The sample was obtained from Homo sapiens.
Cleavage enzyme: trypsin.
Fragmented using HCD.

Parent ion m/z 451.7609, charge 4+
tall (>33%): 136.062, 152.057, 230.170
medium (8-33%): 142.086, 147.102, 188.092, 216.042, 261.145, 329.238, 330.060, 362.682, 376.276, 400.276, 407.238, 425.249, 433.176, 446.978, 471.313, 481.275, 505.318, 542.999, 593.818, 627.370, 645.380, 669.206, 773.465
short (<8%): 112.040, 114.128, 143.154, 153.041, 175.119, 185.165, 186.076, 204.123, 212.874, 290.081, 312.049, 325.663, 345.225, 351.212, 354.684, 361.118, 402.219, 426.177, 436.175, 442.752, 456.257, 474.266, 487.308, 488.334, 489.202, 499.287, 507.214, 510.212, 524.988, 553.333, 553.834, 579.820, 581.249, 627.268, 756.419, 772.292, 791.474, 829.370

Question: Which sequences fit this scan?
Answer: {"[TMT6plex]-VAAY[Phospho]DK[TMT6plex]LEK[TMT6plex]": "99%"}

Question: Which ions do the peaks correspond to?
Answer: 216.042: Y(ph) immonium | 230.170: whole tag | 329.238: b1+ | 376.276: y1+ | 400.276: b2+ | 471.313: b3+ | 487.308: y2-H2O+ | 488.334: y4++ | 505.318: y2+ | 593.818: b6++ | 829.370: b5+

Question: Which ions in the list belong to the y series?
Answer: y1, y2 and y4.